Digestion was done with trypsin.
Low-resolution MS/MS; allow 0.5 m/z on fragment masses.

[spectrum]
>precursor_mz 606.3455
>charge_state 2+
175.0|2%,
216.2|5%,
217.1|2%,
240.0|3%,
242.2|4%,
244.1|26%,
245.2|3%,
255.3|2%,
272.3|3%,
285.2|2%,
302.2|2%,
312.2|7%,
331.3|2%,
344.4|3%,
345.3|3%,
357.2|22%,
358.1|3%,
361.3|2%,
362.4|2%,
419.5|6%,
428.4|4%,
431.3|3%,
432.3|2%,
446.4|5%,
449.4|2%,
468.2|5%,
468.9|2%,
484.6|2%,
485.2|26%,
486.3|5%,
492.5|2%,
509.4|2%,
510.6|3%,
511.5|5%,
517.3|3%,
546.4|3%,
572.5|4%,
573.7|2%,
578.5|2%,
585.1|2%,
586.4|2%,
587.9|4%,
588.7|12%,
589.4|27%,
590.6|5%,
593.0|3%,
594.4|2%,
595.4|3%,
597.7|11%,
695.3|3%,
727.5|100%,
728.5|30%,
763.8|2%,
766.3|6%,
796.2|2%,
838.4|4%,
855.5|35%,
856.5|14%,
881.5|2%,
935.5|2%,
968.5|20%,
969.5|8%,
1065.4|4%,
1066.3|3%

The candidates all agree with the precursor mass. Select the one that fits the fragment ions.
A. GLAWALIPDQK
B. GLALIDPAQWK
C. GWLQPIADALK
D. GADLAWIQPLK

(C)
Per candidate, the matched b and y ions number 4 for A, 3 for B, 15 for C and 9 for D.

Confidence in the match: 0.99
Labelled peaks: a2 (216.2), y2-H2O (242.2), b2 (244.1), y3 (331.3), b3 (357.2), b3 isotope (358.1), y4 (446.4), b4-NH3 (468.2), b4 (485.2), b4 isotope (486.3), y5 (517.3), b6 (695.3), y7 (727.5), y7 isotope (728.5), b7 (766.3), y8-NH3 (838.4), y8 (855.5), y8 isotope (856.5), b8 (881.5), y9 (968.5), y9 isotope (969.5), b10 (1065.4), b10 isotope (1066.3)